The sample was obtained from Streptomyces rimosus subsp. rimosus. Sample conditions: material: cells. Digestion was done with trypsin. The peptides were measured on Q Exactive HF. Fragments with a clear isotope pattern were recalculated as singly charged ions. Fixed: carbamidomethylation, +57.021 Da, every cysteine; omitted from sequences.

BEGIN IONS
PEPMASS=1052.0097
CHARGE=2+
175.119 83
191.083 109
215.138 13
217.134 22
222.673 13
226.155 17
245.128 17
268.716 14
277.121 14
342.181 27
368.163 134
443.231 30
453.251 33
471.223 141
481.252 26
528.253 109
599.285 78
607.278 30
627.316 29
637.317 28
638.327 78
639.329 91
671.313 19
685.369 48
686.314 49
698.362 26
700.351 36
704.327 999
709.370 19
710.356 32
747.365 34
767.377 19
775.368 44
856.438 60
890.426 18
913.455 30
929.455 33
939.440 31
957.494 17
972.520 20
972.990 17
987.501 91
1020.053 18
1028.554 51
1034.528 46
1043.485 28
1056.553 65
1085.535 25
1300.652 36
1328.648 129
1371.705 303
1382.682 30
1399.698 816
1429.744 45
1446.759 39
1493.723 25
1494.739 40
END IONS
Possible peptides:
1. RAGGADVASATVGSQAPPFEGAS, good
PTMs: none | Formula: C88H139N27O33 | Mass error: +0.9 ppm | Cleavages seen: 9 of 22 | Source protein: Diaminobutyrate--2-oxoglutarate transaminase (dat1, A0ABY3YWT9)
Ion assignments:
- y7, 704.327
- b16, 1399.698
- a16, 1371.705
- internal PPFE, 471.223
- b15, 1328.648
- b6, 528.253
- internal PPFEGA, 599.285
- b12, 1056.553
- b10, 856.438
- a12, 1028.554
- y7-H2O, 686.314
- y8, 775.368
- b16++, 700.351
- b16-NH3, 1382.682
- y6, 607.278
- b7, 627.316
- p-NH3++, 1043.485
- internal PPF, 342.181
- b8, 698.362
- internal PF-CO, 217.134
- b9-H2O, 767.377
- b11, 957.494
- internal PF, 245.128
- internal FE, 277.121